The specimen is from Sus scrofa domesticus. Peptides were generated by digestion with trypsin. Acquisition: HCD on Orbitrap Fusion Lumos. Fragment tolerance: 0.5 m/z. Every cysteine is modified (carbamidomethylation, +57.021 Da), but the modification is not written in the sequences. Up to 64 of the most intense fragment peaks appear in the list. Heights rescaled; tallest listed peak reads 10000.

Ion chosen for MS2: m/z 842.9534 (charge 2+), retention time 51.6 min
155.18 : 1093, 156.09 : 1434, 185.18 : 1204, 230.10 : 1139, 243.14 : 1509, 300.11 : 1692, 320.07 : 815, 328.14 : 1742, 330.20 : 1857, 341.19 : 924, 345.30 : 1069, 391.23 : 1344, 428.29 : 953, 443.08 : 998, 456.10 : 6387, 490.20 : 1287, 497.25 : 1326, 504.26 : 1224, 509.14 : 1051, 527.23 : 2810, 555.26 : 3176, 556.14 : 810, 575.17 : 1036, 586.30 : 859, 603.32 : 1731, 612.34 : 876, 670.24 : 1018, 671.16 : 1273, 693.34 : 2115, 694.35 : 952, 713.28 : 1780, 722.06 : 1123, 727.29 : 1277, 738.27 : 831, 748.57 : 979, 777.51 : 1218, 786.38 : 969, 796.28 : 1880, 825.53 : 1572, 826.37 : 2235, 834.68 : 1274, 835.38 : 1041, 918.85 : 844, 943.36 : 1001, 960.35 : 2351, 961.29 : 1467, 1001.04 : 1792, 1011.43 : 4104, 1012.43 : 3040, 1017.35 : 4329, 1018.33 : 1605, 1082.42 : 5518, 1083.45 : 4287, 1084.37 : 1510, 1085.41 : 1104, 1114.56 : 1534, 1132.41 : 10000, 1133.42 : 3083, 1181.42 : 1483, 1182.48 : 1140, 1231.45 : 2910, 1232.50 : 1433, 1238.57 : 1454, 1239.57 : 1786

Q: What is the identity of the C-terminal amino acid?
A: Lysine (K).

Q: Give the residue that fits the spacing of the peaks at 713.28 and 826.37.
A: Measured gap 113.09 versus residue mass 113.08: a match to leucine or isoleucine (L/I).

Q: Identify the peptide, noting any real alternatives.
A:
1. LADFGVAGQLTDTQIK[+8.0142] (99%)

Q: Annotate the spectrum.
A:
m/z 155.18: y1
m/z 497.25: y4
m/z 612.34: y5
m/z 713.28: y6
m/z 826.37: y7
m/z 1011.43: y9
m/z 1082.42: y10
m/z 1181.42: y11
m/z 1238.57: y12
m/z 693.34: y13++
m/z 786.38: y15++
m/z 185.18: b2
m/z 300.11: b3
m/z 504.26: b5
m/z 603.32: b6
m/z 575.17: a6
m/z 1012.43: y9 isotope
m/z 1083.45: y10 isotope
m/z 1182.48: y11 isotope

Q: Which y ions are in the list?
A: y1, y4, y5, y6, y7, y9, y10, y11, y12, y13 and y15.

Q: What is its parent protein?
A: Serine/threonine-protein kinase 26 (A0A4X1WA57), residues 320 to 335 (not unique: other genes encoding it, 28).

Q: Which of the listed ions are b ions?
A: b2, b3, b5 and b6.

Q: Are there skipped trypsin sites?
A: None present.